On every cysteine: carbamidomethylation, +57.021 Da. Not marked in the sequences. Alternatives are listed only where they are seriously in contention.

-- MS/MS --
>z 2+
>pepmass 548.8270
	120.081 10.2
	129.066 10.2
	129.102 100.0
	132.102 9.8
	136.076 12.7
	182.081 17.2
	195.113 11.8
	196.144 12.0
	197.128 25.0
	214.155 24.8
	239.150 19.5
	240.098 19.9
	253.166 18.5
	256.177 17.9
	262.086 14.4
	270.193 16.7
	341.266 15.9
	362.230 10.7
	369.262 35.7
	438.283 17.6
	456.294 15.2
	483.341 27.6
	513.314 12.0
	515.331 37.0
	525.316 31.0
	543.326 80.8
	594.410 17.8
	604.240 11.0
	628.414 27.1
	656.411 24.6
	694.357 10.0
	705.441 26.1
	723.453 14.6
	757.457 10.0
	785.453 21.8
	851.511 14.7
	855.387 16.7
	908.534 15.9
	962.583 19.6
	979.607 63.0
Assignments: 270.193 = b2; 369.262 = b3; 594.410 = b5; 723.453 = b6; 362.230 = b6^2; 851.511 = b7; 908.534 = b8; 253.166 = b2-NH3; 705.441 = b6-H2O; 341.266 = a3
Peptide: IRVPKEQGVA
How sure: 0.99
Modified residues: none
Molecular formula: C48H85N15O14
Monoisotopic mass: 1095.6400 Da
Mass error: -0.5 ppm
Matched intensity: 20%
Backbone bonds with an ion: 6 of 9
Peptide ends: one end was not made by the enzyme
Order not shown by the fragments: I1-R2, P4-K5, V9-A10

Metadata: Sample: Caenorhabditis elegans. Recorded for this sample: strain: syp-4::ha(ie29); gfp::cosa-1(meIs8); genotype: HA-tagged SYP-4, GFP-tagged COSA-1; material: meiotic nuclei from germline; time: young adult (48 hours after L1); medium: peptone-enriched nematode growth medium with E. coli OP50; treatment: bait: anti-HA antibody (SYP-4::HA); extract: anti-HA immunoprecipitation, in-gel digestion. Enzyme used for proteolysis: chymotrypsin.